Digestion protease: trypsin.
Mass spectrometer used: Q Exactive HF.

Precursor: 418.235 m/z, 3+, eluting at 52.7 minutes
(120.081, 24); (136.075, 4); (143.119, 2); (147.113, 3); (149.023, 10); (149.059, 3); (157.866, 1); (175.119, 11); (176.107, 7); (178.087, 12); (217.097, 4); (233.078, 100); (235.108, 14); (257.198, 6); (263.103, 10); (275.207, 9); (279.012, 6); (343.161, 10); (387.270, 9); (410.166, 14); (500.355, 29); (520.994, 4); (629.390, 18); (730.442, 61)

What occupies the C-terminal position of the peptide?
It is lysine (K).

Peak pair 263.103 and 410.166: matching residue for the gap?
Between the peaks lies a gap of 147.063, matching phenylalanine (F), for which the residue mass is 147.068.

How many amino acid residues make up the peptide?
The peptide is 11 residues long.

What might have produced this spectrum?
FDFLGGDIIKK
Match confidence: high

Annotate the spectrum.
120.081 → Imm-F
147.113 → y1
235.108 → a2
257.198 → y2-H2O
263.103 → b2
275.207 → y2
343.161 → int(LGGD)
410.166 → b3
730.442 → y7

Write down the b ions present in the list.
b2 and b3.

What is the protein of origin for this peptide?
Aminomethyltransferase (CHLRE_03g193750v5, A0A2K3DYI9), residues 311 to 321.

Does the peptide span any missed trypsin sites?
1, namely after K10.